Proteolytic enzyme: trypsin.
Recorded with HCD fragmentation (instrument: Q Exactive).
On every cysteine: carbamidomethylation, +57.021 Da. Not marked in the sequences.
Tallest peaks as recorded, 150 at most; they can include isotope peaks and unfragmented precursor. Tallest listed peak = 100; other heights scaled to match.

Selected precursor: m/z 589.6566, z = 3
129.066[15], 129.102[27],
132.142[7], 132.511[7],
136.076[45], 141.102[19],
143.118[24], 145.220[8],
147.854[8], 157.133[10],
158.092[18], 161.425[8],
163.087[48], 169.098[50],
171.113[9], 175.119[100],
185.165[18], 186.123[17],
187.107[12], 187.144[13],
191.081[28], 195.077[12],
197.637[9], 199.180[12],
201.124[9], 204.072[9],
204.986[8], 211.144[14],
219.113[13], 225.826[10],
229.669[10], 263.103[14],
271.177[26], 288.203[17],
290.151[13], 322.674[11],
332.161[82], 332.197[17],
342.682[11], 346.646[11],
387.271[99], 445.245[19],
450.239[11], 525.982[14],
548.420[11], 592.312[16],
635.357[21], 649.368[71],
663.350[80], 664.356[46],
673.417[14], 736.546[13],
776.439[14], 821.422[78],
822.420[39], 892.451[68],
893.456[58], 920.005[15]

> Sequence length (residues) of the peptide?
Residues: 16.

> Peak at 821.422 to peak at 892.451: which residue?
The interval measures 71.029 and matches alanine (A), residue mass 71.037.

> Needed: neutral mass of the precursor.
The expression (m/z − 1.00728) × 3 evaluates to 1765.948 Da.

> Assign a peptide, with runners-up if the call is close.
* PAYLFALVAGDFDVLR (prob. 0.99)

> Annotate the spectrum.
| m/z | ion |
|---|---|
| 129.07 | int. AG |
| 136.08 | imm Y |
| 141.10 | a2 |
| 143.12 | int. VA-28 |
| 158.09 | y1-17 |
| 169.10 | b2 |
| 171.11 | int. VA |
| 175.12 | y1 |
| 219.11 | int. FA |
| 263.10 | int. DF |
| 271.18 | y2-17 |
| 288.20 | y2 |
| 332.16 | b3 |
| 332.20 | int. LFA |
| 387.27 | y3 |
| 445.25 | b4 |
| 592.31 | b5 |
| 635.36 | a6 |
| 649.37 | y5 |
| 663.35 | b6 |
| 664.36 | b6 13C |
| 776.44 | b7 |
| 821.42 | y7 |
| 822.42 | y7 13C |
| 892.45 | y8 |
| 893.46 | y8 13C |